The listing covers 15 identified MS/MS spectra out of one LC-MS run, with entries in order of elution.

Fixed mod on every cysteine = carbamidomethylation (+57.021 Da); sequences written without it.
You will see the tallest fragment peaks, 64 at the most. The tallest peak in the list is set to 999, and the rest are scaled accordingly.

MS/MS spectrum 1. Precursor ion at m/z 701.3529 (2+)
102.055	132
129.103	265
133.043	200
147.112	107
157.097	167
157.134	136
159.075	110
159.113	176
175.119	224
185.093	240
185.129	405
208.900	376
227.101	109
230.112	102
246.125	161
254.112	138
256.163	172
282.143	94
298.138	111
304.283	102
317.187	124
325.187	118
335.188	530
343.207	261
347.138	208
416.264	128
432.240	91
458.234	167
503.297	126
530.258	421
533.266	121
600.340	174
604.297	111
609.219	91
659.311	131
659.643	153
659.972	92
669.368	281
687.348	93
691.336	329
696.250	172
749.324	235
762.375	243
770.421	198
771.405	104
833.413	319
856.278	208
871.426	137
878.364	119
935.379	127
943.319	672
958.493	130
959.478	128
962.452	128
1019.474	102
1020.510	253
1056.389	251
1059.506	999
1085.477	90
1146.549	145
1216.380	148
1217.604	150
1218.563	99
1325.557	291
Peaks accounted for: 102.06 (imm. E), 157.13 (a2), 175.12 (y1), 185.13 (b2), 230.11 (int(AAS)), 256.16 (b3), 298.14 (int(PEA)), 325.19 (b4-H2O), 530.26 (y11(2+)), 533.27 (y5), 604.30 (y6), 691.34 (y7), 762.38 (y8), 833.41 (y9), 962.45 (y10), 1059.51 (y11), 1146.55 (y12)
Proposed sequence: LAASPEAASASSPSR (confidence 99%)
Monoisotopic mass: 1400.6896 Da | Mass error: +1.2 ppm | Bonds covered: 10 of 14 | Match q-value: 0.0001 | Residues whose order the peaks leave open: L1-A2, S11-S14

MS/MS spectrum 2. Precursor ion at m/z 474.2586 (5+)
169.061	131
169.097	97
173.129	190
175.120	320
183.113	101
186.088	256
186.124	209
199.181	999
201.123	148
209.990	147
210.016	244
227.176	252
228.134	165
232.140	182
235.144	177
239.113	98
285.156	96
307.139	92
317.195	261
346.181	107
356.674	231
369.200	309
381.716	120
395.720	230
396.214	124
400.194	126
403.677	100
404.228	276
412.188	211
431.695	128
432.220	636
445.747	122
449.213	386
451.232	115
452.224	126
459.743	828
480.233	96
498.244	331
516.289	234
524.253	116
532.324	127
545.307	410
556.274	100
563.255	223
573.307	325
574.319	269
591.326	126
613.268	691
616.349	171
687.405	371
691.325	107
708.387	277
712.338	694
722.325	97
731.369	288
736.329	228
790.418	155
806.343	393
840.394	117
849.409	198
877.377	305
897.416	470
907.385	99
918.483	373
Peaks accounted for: 175.12 (y1), 199.18 (a2), 227.18 (b2), 228.13 (int(GAV)), 232.14 (y2), 285.16 (int(VGQ)), 307.14 (y5(2+)), 356.67 (y6(2+)), 369.20 (y3), 412.19 (y7-NH3(2+)), 449.21 (y8(2+)), 451.23 (y12(3+)), 452.22 (int(KEHG)), 480.23 (y4-H2O), 498.24 (y4), 613.27 (y5), 712.34 (y6), 840.39 (y7), 897.42 (y8)
Proposed sequence: LIPAKEHGAVQINVGQVDEHGR (confidence 90%)
Monoisotopic mass: 2366.2455 Da | Mass error: +4.7 ppm | Bonds covered: 10 of 21 | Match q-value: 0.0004 | Residues whose order the peaks leave open: P3-V10, Q11-V14

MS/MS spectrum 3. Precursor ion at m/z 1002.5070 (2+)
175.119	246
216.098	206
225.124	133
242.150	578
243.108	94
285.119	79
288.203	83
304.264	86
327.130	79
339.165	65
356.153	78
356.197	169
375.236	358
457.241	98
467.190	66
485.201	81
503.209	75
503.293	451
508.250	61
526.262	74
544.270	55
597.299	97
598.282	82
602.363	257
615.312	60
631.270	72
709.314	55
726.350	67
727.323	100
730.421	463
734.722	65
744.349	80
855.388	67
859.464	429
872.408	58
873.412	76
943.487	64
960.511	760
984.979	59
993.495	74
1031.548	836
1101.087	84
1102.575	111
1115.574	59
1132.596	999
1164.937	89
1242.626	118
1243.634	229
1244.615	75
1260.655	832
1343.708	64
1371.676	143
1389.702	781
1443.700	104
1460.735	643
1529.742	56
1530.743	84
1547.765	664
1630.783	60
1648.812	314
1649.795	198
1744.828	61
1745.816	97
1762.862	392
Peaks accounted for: 175.12 (y1), 216.10 (int(NT)), 225.12 (b2-NH3), 242.15 (b2), 243.11 (int(QN)), 288.20 (y2), 339.17 (b3-NH3), 356.20 (b3), 375.24 (y3), 457.24 (b4), 503.29 (y4), 526.26 (b5-H2O), 544.27 (b5), 597.30 (b6-H2O), 598.28 (b6-NH3), 602.36 (y5), 615.31 (b6), 727.32 (b7-NH3), 730.42 (y6), 744.35 (b7), 855.39 (b8-NH3), 859.46 (y7), 872.41 (b8), 873.41 (y16-NH3(2+)), 943.49 (y8-NH3), 960.51 (y8), 993.50 (precursor-H2O(2+)), 1031.55 (y9), 1115.57 (y10-NH3), 1132.60 (y10), 1243.63 (y11-NH3), 1260.66 (y11), 1371.68 (y12-H2O), 1389.70 (y12), 1443.70 (y13-NH3), 1460.74 (y13), 1529.74 (y14-H2O), 1530.74 (y14-NH3), 1547.77 (y14), 1648.81 (y15), 1745.82 (y16-NH3), 1762.86 (y16)
Proposed sequence: LQNTSAEQTATEQVQSLR (confidence 99%)
Monoisotopic mass: 2002.9920 Da | Mass error: +3.7 ppm | Bonds covered: 16 of 17 | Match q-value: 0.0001 | Residues whose order the peaks leave open: L1-Q2

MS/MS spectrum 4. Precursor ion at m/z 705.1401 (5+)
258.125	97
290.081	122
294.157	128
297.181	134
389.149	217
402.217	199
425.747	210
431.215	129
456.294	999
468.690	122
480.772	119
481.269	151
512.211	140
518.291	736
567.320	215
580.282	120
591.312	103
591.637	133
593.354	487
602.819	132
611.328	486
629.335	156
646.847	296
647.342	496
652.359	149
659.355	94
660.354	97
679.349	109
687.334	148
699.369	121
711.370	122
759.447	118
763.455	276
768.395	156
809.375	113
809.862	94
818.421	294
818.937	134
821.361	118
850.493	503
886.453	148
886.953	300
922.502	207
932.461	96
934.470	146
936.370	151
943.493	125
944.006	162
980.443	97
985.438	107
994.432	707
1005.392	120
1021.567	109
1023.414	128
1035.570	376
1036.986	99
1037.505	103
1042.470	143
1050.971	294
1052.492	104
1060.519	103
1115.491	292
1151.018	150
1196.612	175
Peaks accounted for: 258.13 (int(AW)), 294.16 (b3), 297.18 (y5(2+)), 425.75 (y8(2+)), 431.22 (b4), 456.29 (y4), 468.69 (b9(2+)), 480.77 (y9-H2O(2+)), 481.27 (y9-NH3(2+)), 512.21 (b10(2+)), 518.29 (y10(2+)), 593.35 (y5), 602.82 (y11-NH3(2+)), 611.33 (y11(2+)), 646.85 (y12(2+)), 711.37 (y13(2+)), 763.46 (y7), 821.36 (b8), 850.49 (y8), 936.37 (b9), 985.44 (b18-H2O(2+)), 994.43 (b18(2+)), 1005.39 (b10-H2O), 1023.41 (b10), 1035.57 (y10), 1042.47 (b19-NH3(2+)), 1050.97 (b19(2+)), 1115.49 (b20(2+)), 1151.02 (b21(2+))
Proposed sequence: VGHHSTSDDSFQYRPSGELEAWGQSGIHPIAR (confidence 90%)
Monoisotopic mass: 3520.6508 Da | Mass error: +3.8 ppm | Bonds covered: 14 of 31 | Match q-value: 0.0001 | Residues whose order the peaks leave open: V1-H3, S5-D8, F11-E18, G23-Q24, G26-I27, P29-R32

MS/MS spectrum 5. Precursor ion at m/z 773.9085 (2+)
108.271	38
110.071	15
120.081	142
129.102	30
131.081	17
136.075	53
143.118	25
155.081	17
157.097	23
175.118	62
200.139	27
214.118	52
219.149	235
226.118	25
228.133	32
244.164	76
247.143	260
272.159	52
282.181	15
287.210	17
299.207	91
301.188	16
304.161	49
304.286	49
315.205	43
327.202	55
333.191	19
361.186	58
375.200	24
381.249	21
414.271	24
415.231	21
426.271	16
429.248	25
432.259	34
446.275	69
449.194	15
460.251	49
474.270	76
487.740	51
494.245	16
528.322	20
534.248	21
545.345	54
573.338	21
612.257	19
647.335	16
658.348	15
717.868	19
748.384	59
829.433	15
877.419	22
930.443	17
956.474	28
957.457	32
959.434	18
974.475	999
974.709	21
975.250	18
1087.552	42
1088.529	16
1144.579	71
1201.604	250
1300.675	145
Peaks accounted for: 120.08 (imm. F), 129.10 (int(VG-CO)), 157.10 (int(VG)), 175.12 (y1), 214.12 (int(VGG)), 219.15 (a2), 228.13 (int(GGI)), 247.14 (b2), 304.16 (y2), 327.20 (int(VGGI)), 361.19 (int(FVGG)), 432.26 (a5), 460.25 (b5), 487.74 (y8(2+)), 534.25 (y4), 545.35 (a6), 573.34 (b6), 647.34 (y5), 748.38 (y6), 877.42 (y7), 956.47 (y8-H2O), 957.46 (y8-NH3), 974.48 (y8), 1087.55 (y9), 1144.58 (y10), 1201.60 (y11), 1300.68 (y12)
Proposed sequence: VFVGGIPETLTEER (confidence 99%)
Monoisotopic mass: 1545.8039 Da | Mass error: -0.9 ppm | Bonds covered: 11 of 13 | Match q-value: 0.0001 | Residues whose order the peaks leave open: V1-F2, T11-E12

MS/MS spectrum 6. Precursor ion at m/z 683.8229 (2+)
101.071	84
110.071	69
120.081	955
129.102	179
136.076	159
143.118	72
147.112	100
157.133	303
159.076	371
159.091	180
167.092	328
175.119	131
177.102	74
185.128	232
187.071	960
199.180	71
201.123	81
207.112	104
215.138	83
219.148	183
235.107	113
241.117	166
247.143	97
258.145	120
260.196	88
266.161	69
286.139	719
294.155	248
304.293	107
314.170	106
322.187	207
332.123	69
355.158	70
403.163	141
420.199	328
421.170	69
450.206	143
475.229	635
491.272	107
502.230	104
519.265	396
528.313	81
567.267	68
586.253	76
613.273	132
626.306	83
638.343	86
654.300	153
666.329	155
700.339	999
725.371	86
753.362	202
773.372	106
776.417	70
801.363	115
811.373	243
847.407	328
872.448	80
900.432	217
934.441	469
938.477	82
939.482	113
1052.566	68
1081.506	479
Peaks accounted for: 101.07 (imm. Q), 120.08 (imm. F), 129.10 (y1-H2O), 143.12 (a2), 147.11 (y1), 258.15 (a3), 286.14 (b3), 502.23 (b5-H2O), 519.27 (y5), 847.41 (y8), 934.44 (y9), 1081.51 (y10)
Proposed sequence: IGDFSQEASGMPK (confidence 90%)
Monoisotopic mass: 1365.6235 Da | Mass error: +5.7 ppm | Bonds covered: 5 of 12 | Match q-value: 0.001 | Residues whose order the peaks leave open: I1-D3, Q6-A8, S9-P12

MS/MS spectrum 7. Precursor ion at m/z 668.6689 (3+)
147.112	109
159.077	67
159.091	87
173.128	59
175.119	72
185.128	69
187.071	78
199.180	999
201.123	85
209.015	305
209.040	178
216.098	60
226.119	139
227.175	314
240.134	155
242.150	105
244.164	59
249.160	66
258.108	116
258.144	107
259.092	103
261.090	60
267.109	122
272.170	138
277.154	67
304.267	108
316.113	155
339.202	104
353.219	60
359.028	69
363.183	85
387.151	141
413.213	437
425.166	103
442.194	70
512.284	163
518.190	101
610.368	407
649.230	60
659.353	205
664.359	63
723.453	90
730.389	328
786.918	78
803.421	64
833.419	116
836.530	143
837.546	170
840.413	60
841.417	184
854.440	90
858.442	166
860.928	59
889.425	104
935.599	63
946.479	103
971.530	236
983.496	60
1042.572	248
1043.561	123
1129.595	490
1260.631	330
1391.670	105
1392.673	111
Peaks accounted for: 147.11 (y1), 159.08 (int(SA)), 185.13 (int(IA)), 187.07 (int(GE)), 199.18 (a2), 227.18 (b2), 242.15 (int(LQ)), 258.11 (int(AGE)), 258.14 (y2-H2O), 259.09 (int(EE)), 261.09 (int(EM)), 267.11 (int(HE)), 316.11 (int(GEE)), 387.15 (int(AGEE)), 413.21 (y3), 512.28 (y4), 659.35 (y5), 730.39 (y6), 841.42 (y7-NH3), 858.44 (y7), 889.43 (y16(2+)), 971.53 (y8), 1042.57 (y9), 1129.60 (y10), 1260.63 (y11), 1391.67 (y12), 1392.67 (y12 iso1)
Proposed sequence: IIAGEEMMSALQAFVHEK (confidence 99%)
Monoisotopic mass: 2002.9856 Da | Mass error: -0.4 ppm | Bonds covered: 12 of 17 | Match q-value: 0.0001 | Residues whose order the peaks leave open: A3-E6, H16-E17

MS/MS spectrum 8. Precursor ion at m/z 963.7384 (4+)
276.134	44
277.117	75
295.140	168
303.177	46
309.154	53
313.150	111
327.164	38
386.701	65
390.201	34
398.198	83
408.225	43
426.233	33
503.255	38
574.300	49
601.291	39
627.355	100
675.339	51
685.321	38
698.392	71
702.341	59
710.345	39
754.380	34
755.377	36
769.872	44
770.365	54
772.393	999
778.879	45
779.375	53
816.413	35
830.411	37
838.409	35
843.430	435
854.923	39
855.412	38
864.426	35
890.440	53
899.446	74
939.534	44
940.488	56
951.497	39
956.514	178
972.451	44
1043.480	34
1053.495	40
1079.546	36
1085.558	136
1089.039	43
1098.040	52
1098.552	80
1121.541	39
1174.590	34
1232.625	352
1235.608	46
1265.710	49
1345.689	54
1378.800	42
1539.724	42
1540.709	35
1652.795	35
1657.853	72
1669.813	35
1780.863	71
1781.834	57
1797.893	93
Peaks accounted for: 276.13 (b2), 277.12 (int(FE)), 295.14 (int(PNT-H2O)), 303.18 (y3), 313.15 (int(PNT)), 327.16 (int(APAS)), 386.70 (y8(2+)), 390.20 (int(IFE)), 426.23 (int(PNTI)), 503.26 (y5), 675.34 (y7), 702.34 (int(PNTIFE)), 754.38 (y8-H2O), 769.87 (b14-H2O(2+)), 770.37 (b14-NH3(2+)), 772.39 (y8), 778.88 (b14(2+)), 779.38 (b14(2+) iso1), 843.43 (y9), 854.92 (b16-H2O(2+)), 855.41 (b16-NH3(2+)), 890.44 (b17-H2O(2+)), 899.45 (b17(2+)), 956.51 (y10), 1085.56 (y11), 1089.04 (b22-H2O(2+)), 1098.04 (b22(2+)), 1232.63 (y12), 1539.72 (b14-NH3), 1652.80 (b15-NH3), 1657.85 (y16), 1669.81 (b15), 1780.86 (b17-NH3), 1797.89 (b17)
Proposed sequence: QFLDSQGSLWHSAVLGAPASAAPNTIFELAPTAAEAGR (confidence 90%)
Monoisotopic mass: 3850.9279 Da | Mass error: -0.9 ppm | Bonds covered: 13 of 37 | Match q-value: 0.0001 | Residues whose order the peaks leave open: Q1-F2, L3-V14, G16-A17, P18-A22, P23-I26, T32-A33, A34-E35, A36-R38

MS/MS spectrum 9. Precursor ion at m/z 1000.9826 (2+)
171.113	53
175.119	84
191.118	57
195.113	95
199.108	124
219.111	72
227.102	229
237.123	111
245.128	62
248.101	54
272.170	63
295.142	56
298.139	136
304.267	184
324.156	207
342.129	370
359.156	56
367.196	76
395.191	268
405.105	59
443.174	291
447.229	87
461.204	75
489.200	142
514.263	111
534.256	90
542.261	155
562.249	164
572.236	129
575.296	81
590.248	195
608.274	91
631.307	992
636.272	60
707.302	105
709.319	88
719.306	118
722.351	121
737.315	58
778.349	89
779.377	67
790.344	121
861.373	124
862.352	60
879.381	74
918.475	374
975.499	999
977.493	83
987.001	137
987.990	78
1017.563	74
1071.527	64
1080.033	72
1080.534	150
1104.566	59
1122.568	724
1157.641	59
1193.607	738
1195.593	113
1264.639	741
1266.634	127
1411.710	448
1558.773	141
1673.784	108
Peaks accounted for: 171.11 (a2), 175.12 (y1), 191.12 (int(FA-CO)), 199.11 (b2), 219.11 (int(FA)), 227.10 (int(PE)), 295.14 (int(FF)), 342.13 (int(PED)), 443.17 (b4), 447.23 (y4), 489.20 (int(PEDF)), 562.25 (a5), 572.24 (b5-H2O), 575.30 (y5), 590.25 (b5), 707.30 (int(PEDFFA)), 709.32 (a6), 719.31 (b6-H2O), 722.35 (y6), 737.32 (b6), 790.34 (b7-H2O), 861.37 (b8-H2O), 879.38 (b8), 918.48 (y8), 975.50 (y9), 1104.57 (y10-H2O), 1122.57 (y10), 1193.61 (y11), 1264.64 (y12), 1411.71 (y13), 1558.77 (y14), 1673.78 (y15)
Proposed sequence: TPEDFFAAFGPVFQSNAR (confidence 99%)
Monoisotopic mass: 1999.9428 Da | Mass error: +3.9 ppm | Bonds covered: 13 of 17 | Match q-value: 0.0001 | Residues whose order the peaks leave open: T1-P2, P11-V12, S15-A17

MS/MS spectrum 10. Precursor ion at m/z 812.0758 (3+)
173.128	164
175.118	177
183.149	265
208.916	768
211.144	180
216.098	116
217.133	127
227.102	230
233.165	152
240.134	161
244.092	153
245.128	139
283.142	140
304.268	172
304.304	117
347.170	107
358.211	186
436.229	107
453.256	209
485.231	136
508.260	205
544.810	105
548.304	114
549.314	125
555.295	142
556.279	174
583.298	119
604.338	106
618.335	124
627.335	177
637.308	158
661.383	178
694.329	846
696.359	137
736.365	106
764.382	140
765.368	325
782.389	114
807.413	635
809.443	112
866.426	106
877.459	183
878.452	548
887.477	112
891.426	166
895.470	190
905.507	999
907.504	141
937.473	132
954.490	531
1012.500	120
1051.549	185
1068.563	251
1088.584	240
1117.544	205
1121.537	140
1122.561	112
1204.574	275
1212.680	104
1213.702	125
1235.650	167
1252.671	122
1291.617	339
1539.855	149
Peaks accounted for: 175.12 (y1), 240.13 (b2-H2O), 508.26 (y3), 637.31 (y4), 694.33 (y5), 807.41 (y6), 1012.50 (b9-H2O), 1117.54 (y8), 1121.54 (b19-H2O(2+)), 1204.57 (y9), 1291.62 (y10)
Proposed sequence: EKPEIFQASLSSYFLGEWFR (confidence 90%)
Monoisotopic mass: 2433.2005 Da | Mass error: +2.1 ppm | Bonds covered: 8 of 19 | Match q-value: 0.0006 | Residues whose order the peaks leave open: E1-L10, Y13-F14, W18-F19
Probable second peptide in the scan: QAFLNAHIPLFLYPFLNTVSK (3+), giving 347.17 (b3), 548.30 (y5), 661.38 (y6), 782.39 (b7), 905.51 (y8), 1068.56 (y9)

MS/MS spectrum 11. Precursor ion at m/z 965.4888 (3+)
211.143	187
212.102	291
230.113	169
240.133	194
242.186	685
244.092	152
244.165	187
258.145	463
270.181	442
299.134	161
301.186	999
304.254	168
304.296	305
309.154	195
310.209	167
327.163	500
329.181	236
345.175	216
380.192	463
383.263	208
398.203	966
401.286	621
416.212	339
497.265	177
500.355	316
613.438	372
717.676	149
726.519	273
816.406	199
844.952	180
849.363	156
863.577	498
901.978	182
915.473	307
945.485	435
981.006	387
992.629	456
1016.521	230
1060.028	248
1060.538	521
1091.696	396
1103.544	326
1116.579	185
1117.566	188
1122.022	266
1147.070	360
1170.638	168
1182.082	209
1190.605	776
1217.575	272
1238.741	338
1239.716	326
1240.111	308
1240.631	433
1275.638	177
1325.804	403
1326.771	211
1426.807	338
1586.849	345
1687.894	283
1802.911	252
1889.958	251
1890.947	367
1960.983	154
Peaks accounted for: 212.10 (int(ASA-H2O)), 230.11 (int(ASA)), 240.13 (b3-H2O), 258.15 (b3), 327.16 (b4-H2O), 329.18 (int(VASA)), 345.18 (b4), 380.19 (int(EHL)), 398.20 (b5-H2O), 401.29 (y3), 416.21 (b5), 497.27 (b6-H2O), 500.36 (y4), 613.44 (y5), 726.52 (y6), 863.58 (y7), 901.98 (y15(2+)), 945.49 (y16(2+)), 981.01 (y17(2+)), 992.63 (y8), 1016.52 (y18(2+)), 1060.03 (y19(2+)), 1060.54 (y19(2+) iso1), 1091.70 (y9), 1103.54 (y20(2+)), 1147.07 (y21(2+)), 1182.08 (y22-NH3(2+)), 1190.61 (y22(2+)), 1238.74 (y10), 1240.11 (y23(2+)), 1275.64 (y24(2+)), 1325.80 (y11), 1426.81 (y12), 1586.85 (y13), 1687.89 (y14), 1802.91 (y15), 1889.96 (y16), 1890.95 (y16 iso1), 1960.98 (y17)
Proposed sequence: SVASAVSSSSAASDTCTSFVEHLLVLLR (confidence 99%)
Monoisotopic mass: 2893.4491 Da | Mass error: -1.6 ppm | Bonds covered: 23 of 27 | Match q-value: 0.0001 | Residues whose order the peaks leave open: S1-A3, L26-R28

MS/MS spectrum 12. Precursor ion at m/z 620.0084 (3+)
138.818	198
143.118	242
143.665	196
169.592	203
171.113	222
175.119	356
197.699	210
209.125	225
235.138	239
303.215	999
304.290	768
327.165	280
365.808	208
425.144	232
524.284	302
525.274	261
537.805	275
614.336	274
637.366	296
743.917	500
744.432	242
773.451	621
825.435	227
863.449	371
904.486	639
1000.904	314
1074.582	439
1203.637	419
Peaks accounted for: 143.12 (int(GI-CO)), 171.11 (int(GI)), 175.12 (y1), 303.22 (y2), 524.28 (b6-H2O), 525.27 (b6-NH3), 537.81 (y9(2+)), 614.34 (precursor-NH3(3+)), 637.37 (b7-H2O), 743.92 (y13(2+)), 773.45 (y6), 904.49 (y7), 1074.58 (y9), 1203.64 (y10)
Proposed sequence: QGSVGILEGLMELLDKR (confidence 90%)
Monoisotopic mass: 1857.0030 Da | Mass error: +0.2 ppm | Bonds covered: 7 of 16 | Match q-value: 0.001 | Residues whose order the peaks leave open: Q1-V4, G5-L7, G9-L10, E12-D15

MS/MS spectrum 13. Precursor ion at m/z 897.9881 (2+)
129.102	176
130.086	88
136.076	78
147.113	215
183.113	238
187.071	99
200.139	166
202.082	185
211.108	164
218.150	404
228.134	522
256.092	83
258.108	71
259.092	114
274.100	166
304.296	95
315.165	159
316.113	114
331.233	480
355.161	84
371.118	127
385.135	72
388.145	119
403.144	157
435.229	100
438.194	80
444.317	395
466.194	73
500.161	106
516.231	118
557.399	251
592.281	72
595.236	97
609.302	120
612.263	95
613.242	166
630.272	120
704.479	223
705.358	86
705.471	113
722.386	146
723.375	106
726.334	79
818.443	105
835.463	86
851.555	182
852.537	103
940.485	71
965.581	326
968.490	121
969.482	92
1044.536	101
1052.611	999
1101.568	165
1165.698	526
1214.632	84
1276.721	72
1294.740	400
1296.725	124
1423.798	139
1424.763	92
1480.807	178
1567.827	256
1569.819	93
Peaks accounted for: 129.10 (y1-H2O), 130.09 (y1-NH3), 147.11 (y1), 187.07 (int(GE)), 200.14 (a2), 202.08 (int(NS)), 211.11 (b2-NH3), 218.15 (y2), 228.13 (b2), 256.09 (int(SGE-H2O)), 259.09 (int(EE)), 274.10 (int(SGE)), 315.17 (b3), 316.11 (int(GEE)), 331.23 (y3), 355.16 (b4-NH3), 388.15 (int(NSGE)), 403.14 (int(SGEE)), 444.32 (y4), 557.40 (y5), 612.26 (b6-H2O), 613.24 (b6-NH3), 630.27 (b6), 726.33 (b7-NH3), 965.58 (y8), 1052.61 (y9), 1165.70 (y10), 1276.72 (y11-H2O), 1294.74 (y11), 1480.81 (y13), 1567.83 (y14)
Proposed sequence: LNSGEELSNFFLLLAK (confidence 99%)
Monoisotopic mass: 1793.9564 Da | Mass error: +2.9 ppm | Bonds covered: 11 of 15 | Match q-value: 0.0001 | Residues whose order the peaks leave open: L1-N2, G4-E5, N9-F11

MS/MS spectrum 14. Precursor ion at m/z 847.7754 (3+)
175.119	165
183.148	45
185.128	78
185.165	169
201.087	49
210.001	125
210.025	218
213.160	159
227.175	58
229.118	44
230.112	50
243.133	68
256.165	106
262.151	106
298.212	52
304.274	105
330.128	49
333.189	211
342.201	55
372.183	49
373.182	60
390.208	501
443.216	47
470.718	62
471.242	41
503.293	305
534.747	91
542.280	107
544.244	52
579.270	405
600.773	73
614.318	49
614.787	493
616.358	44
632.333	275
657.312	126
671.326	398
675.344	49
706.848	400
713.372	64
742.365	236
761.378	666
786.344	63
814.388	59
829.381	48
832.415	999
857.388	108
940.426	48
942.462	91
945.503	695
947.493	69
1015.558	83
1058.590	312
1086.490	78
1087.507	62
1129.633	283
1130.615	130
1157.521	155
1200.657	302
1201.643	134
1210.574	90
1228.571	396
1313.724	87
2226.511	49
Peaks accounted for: 175.12 (y1), 185.13 (int(AI)), 185.17 (a2), 201.09 (int(EA)), 213.16 (b2), 227.18 (int(LL)), 230.11 (int(TQ)), 243.13 (int(LE)), 256.17 (int(AAI)), 262.15 (y2), 298.21 (int(ALL)), 330.13 (int(EEA)), 333.19 (y3), 342.20 (b3), 372.18 (y7-H2O(2+)), 373.18 (y4-NH3), 390.21 (y4), 443.22 (int(LEEA)), 471.24 (b4), 503.29 (y5), 542.28 (b5), 614.32 (y6-H2O), 632.33 (y6), 657.31 (b6), 761.38 (y7), 786.34 (b7), 832.42 (y8), 857.39 (b8), 940.43 (b9-H2O), 945.50 (y9), 1058.59 (y10), 1086.49 (b10), 1129.63 (y11), 1157.52 (b11), 1200.66 (y12), 1210.57 (b12-H2O), 1228.57 (b12), 1313.72 (y13)
Proposed sequence: VLEEADEATQAAIAALLAEEIGASR (confidence 99%)
Monoisotopic mass: 2540.2970 Da | Mass error: +2.9 ppm | Bonds covered: 22 of 24 | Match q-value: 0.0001 | Residues whose order the peaks leave open: V1-L2, T9-Q10

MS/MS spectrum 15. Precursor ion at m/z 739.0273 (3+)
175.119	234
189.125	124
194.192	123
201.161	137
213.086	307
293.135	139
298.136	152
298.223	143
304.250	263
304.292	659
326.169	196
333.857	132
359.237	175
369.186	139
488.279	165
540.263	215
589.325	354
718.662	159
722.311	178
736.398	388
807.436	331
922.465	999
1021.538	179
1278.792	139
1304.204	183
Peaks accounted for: 175.12 (y1), 213.09 (int(PD)), 326.17 (int(PDL)), 359.24 (y3), 488.28 (y4), 540.26 (int(PDLVD)), 589.33 (y5), 722.31 (b6), 736.40 (y6), 807.44 (y7), 922.47 (y8), 1021.54 (y9)
Proposed sequence: VFSDCLFPDLVDAFTEAIR (confidence 99%)
Monoisotopic mass: 2214.0667 Da | Mass error: -3.0 ppm | Bonds covered: 9 of 18 | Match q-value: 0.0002 | Residues whose order the peaks leave open: V1-L6, F7-L10, A17-I18

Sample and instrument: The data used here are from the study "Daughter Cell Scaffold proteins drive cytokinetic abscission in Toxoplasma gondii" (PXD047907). Organism: Toxoplasma gondii GT1. Sample details: material: tachyzoites. Enzyme: trypsin. Instrument: Q Exactive.